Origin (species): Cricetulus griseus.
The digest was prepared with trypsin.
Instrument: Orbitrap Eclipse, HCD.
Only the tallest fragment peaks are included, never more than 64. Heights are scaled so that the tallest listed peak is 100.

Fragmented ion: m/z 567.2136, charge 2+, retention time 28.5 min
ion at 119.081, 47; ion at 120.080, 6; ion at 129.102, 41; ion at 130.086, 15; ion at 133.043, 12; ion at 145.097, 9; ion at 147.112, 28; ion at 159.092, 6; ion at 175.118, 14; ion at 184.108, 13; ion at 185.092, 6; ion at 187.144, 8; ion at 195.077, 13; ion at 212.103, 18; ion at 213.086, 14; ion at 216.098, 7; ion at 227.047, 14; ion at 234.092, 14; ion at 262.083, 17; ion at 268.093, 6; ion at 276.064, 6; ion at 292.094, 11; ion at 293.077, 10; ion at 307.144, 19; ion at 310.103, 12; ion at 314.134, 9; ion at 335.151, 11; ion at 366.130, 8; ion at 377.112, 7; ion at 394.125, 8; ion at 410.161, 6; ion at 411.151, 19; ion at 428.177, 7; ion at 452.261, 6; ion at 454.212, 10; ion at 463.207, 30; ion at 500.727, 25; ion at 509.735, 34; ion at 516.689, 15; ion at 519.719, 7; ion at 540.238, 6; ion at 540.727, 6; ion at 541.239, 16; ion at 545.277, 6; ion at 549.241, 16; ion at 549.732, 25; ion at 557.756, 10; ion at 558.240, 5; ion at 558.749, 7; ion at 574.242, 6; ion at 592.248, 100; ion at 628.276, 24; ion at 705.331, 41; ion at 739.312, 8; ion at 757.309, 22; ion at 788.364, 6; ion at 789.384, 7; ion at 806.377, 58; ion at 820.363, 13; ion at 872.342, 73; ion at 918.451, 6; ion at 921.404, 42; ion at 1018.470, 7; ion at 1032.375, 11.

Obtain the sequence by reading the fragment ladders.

The precursor sits at m/z 567.2136 with charge 2+, so the neutral mass is 1132.413 Da.

y-ion ladder, read starting at the C-terminus, from H2O plus a proton (19.018):
y1 147.112: +128.094 = K
y2 307.144: +160.032 = C(+57.02)
y3 454.212: +147.068 = F
y4 541.239: +87.027 = S
y5 628.276: +87.037 = S
y6 757.309: +129.033 = E
y7 872.342: +115.033 = D
y8 1032.375: +160.033 = C(+57.02)
End of the y ladder to MH+: 101.04 = T

b ladder from the N-terminus, baseline proton = 1.007:
b2 262.083: +261.076 = possibly C(+57.02) + T, or M(+15.99) + N (order not shown)
b3 377.112: +115.029 = D

We match the spectrum to TC(cam)DESSFC(cam)K, calculated mass 1132.417 Da.

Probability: 99%
Annotation: 147.11 [y1] | 307.14 [y2] | 454.21 [y3] | 541.24 [y4] | 628.28 [y5] | 757.31 [y6] | 872.34 [y7] | 1032.38 [y8] | 516.69 [y8 2+] | 262.08 [b2] | 377.11 [b3] | 129.10 [y1-H2O] | 130.09 [y1-NH3] | 739.31 [y6-H2O] | 234.09 [a2] | 120.08 [immonium F] | 133.04 [immonium C(cam)]